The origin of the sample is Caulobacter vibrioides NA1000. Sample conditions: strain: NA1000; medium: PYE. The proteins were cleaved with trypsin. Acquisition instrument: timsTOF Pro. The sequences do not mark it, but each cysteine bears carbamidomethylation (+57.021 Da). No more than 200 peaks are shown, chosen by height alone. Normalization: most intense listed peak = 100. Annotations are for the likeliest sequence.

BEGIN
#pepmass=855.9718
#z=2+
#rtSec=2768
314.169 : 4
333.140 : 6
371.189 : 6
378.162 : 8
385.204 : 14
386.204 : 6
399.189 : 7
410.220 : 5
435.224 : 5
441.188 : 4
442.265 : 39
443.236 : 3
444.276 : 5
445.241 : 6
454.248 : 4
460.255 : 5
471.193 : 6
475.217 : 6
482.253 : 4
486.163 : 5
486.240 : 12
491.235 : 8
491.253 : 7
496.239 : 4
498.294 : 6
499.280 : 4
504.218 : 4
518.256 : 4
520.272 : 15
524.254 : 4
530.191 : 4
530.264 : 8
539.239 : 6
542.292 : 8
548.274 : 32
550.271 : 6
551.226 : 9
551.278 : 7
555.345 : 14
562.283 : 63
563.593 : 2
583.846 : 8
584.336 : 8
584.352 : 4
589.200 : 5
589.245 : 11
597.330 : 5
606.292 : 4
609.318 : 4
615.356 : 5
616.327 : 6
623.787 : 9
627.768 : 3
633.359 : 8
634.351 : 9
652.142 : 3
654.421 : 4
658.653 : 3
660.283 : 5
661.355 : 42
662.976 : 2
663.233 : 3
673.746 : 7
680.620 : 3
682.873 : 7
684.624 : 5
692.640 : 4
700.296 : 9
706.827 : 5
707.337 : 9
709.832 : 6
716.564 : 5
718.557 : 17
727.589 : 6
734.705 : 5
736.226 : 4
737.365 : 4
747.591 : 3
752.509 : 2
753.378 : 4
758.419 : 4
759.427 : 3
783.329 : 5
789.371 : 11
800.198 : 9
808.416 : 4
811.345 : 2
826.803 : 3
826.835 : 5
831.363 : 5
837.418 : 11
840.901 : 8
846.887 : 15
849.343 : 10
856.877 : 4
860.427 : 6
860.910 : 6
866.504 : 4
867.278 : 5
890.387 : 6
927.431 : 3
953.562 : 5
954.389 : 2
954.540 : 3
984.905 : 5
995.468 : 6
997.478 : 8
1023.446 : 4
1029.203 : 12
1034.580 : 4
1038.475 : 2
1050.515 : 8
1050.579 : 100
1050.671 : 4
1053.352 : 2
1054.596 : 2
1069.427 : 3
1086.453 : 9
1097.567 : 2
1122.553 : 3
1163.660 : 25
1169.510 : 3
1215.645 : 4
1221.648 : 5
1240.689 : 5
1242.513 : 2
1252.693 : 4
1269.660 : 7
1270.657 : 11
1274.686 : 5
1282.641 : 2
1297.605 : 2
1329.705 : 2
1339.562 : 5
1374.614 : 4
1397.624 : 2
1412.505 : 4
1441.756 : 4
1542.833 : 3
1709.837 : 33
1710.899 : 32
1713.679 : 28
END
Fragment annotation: 442.27 (y4+) | 555.35 (y5+) | 866.50 (y8+) | 1050.58 (y10+) | 1163.66 (y11+) | 1441.76 (y13+) | 385.20 (b4+) | 548.27 (b5+) | 661.36 (b6+) | 758.42 (b7+) | 1269.66 (b12+) | 530.26 (b5-H2O+) | 520.27 (a5+) | 633.36 (a6+) | 314.17 (VVD internal) | 378.16 (VDY internal) | 399.19 (SPVD internal) | 496.24 (PSPVD internal) | 609.32 (PSPVDI internal) | 386.20 (b4+ isotope) | 759.43 (b7+ isotope)
Leading candidate: AVVDYLPSPVDIPPTK [85%]
Elemental formula: C80H127N17O24
Calculated mass: 1709.9240 Da
Precursor mass error: +3.0 ppm
Share of listed intensity explained: 31%
Bond coverage: 8 of 15
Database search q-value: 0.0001
Species: Caulobacter vibrioides
Precursor neutral mass: 1709.929 Da
Termini: one end was not made by the enzyme
Residues whose order the peaks leave open: A1-V3, P9-D11, P13-K16